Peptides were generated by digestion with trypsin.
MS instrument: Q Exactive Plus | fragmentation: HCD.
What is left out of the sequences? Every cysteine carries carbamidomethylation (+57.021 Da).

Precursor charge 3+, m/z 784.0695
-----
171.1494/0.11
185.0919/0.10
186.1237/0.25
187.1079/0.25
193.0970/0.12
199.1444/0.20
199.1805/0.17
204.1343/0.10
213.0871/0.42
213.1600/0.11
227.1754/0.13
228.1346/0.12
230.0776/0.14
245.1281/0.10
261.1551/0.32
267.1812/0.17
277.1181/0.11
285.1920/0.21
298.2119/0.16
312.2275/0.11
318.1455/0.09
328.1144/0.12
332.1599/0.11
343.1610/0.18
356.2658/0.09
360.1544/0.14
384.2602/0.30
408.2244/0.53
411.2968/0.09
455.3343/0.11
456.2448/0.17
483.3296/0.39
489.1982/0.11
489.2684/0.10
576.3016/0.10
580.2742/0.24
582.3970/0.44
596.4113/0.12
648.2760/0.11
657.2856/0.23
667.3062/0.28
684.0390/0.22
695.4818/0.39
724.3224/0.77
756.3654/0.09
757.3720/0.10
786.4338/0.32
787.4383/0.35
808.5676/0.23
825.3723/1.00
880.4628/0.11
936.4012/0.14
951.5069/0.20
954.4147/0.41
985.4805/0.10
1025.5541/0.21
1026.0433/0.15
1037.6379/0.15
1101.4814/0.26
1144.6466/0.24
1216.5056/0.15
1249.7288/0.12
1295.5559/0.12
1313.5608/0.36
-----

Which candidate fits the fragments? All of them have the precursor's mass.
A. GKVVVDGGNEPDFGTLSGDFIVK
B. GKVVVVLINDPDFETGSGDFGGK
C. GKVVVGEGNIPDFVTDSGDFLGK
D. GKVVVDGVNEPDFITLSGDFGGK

It is B, GKVVVVLINDPDFETGSGDFGGK. Match counts for b and y ions: 4 for A, 21 for B, 5 for C and 9 for D.

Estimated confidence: 0.99
Labelled peaks:
171.1494: int(VV-28)
185.0919: int(DP-28)
186.1237: b2
187.1079: y2-17
199.1444: int(VV)
199.1805: int(LI-28)
204.1343: y2
213.0871: int(DP)
213.1600: int(VL)
227.1754: int(LI)
228.1346: int(IN)
230.0776: int(ND)
261.1551: y3
267.1812: b3-18
277.1181: int(FE)
285.1920: b3
298.2119: int(VVV)
312.2275: int(VVL)
328.1144: int(DPD)
343.1610: int(IND)
356.2658: a4
360.1544: int(PDF)
384.2602: b4
408.2244: y4
411.2968: int(VVVL)
455.3343: a5
456.2448: int(LIND)
483.3296: b5
489.1982: int(PDFE)
580.2742: y6
582.3970: b6
648.2760: y13-18^2
657.2856: y13^2
667.3062: y7
695.4818: b7
724.3224: y8
808.5676: b8
825.3723: y9
936.4012: y10-18
954.4147: y10
1037.6379: b10
1101.4814: y11
1216.5056: y12
1249.7288: b12
1295.5559: y13-18
1313.5608: y13